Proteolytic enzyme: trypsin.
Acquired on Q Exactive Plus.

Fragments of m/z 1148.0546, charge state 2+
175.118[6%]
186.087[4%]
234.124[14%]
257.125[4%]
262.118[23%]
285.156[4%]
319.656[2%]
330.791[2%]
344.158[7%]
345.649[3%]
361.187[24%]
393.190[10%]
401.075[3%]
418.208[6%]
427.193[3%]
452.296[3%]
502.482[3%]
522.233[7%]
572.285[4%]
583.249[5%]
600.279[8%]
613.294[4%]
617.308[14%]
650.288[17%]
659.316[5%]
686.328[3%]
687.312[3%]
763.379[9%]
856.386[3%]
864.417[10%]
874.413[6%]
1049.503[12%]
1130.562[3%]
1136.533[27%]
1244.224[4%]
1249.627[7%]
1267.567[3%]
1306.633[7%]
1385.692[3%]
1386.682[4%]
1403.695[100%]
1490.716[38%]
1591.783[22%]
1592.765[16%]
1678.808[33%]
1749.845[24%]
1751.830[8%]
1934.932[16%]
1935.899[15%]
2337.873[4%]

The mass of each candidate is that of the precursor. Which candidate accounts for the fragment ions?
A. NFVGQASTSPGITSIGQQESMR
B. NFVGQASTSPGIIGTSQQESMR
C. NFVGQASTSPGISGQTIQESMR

Choice C (NFVGQASTSPGISGQTIQESMR). Ion types: b and y; matched: 17 for A, 17 for B and 20 for C.

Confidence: 99%
Marked peaks: y1 = 175.118 | internal-GQ = 186.087 | a2 = 234.124 | internal-GQA = 257.125 | b2 = 262.118 | internal-VGQ = 285.156 | b3-NH3 = 344.158 | b3 = 361.187 | y3 = 393.190 | b4 = 418.208 | y4 = 522.233 | b6-NH3 = 600.279 | b6 = 617.308 | y5 = 650.288 | b7-H2O = 686.328 | b7-NH3 = 687.312 | y6 = 763.379 | y7 = 864.417 | b9-H2O = 874.413 | y9 = 1049.503 | y10 = 1136.533 | y11 = 1249.627 | y12 = 1306.633 | y13-H2O = 1385.692 | y13-NH3 = 1386.682 | y13 = 1403.695 | y14 = 1490.716 | y15 = 1591.783 | y16 = 1678.808 | y17 = 1749.845 | y19 = 1934.932